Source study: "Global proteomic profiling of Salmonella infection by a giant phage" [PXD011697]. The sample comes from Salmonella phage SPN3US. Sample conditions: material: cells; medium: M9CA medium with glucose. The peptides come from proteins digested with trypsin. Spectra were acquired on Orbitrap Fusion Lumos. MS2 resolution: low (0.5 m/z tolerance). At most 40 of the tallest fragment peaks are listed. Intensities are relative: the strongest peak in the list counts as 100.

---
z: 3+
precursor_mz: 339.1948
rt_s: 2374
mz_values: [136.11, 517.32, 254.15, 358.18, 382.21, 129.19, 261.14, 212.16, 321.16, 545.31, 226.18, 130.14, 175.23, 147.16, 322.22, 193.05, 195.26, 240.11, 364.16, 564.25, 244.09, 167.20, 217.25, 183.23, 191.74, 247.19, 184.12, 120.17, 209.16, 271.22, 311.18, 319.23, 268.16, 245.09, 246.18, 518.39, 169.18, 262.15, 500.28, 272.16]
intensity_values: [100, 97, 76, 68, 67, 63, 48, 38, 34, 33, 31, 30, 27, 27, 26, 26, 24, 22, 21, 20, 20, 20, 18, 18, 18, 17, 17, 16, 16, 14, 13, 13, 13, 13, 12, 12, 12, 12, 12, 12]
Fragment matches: 147.16 (y1) | 261.14 (y2) | 358.18 (y3) | 254.15 (b2) | 382.21 (b3) | 191.74 (b3++) | 545.31 (b4) | 244.09 (y2-NH3) | 364.16 (b3-H2O) | 226.18 (a2) | 129.19 (a1 or y1-H2O) | 136.11 (immonium Y)
Peptide call: RPQYLPNK
Match confidence: 0.99
Modified residues: none
Error: +1.5 ppm
Explained intensity: 48%
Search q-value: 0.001
Protein's organism: Salmonella phage
Order taken from the database: R1-P2